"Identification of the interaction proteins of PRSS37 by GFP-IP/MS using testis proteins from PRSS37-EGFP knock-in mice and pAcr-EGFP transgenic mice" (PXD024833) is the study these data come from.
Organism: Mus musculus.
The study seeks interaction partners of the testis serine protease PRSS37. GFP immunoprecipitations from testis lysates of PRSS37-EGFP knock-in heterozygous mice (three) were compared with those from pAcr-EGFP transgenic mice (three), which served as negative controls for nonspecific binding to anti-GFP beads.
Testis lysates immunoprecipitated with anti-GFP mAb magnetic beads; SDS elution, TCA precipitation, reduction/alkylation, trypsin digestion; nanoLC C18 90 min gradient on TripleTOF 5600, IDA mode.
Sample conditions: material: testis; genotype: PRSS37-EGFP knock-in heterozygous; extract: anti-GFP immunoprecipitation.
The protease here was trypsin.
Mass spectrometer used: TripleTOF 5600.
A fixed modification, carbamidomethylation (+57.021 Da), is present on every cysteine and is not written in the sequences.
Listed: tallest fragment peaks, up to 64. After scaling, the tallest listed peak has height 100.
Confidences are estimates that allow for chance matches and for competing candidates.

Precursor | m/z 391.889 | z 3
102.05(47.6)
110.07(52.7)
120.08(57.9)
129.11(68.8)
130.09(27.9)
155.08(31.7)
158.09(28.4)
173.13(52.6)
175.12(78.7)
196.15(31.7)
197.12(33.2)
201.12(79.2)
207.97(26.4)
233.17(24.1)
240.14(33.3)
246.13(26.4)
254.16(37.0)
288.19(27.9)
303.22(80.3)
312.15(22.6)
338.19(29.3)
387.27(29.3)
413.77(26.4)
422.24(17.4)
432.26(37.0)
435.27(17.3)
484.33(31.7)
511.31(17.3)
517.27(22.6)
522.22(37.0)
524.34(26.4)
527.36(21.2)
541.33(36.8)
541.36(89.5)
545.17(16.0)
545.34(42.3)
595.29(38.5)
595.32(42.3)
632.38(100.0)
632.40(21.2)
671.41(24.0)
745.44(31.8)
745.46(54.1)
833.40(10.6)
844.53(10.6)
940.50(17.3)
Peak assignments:
| m/z | ion |
|---|---|
| 175.12 | y(1) +R |
| 303.22 | y(2) +K |
| 432.26 | y(3) +E |
| 545.34 | y(4) +L |
| 632.38 | y(5) +S |
| 745.46 | y(6) +L |
| 844.53 | y(7) +V |
| 158.09 | y(1)-17 |
| 413.77 | y(7)-18^2 |
| 102.05 | imm. E |
Plausible peptides:
1. AEEVLSLEKR: 0.99
Elemental formula: C50H88N14O18
Bonds covered: 7 of 9
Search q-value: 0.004
Protein: Coiled-coil domain-containing protein 39 (Ccdc39, Q9D5Y1)
Neutral mass: 1172.645 Da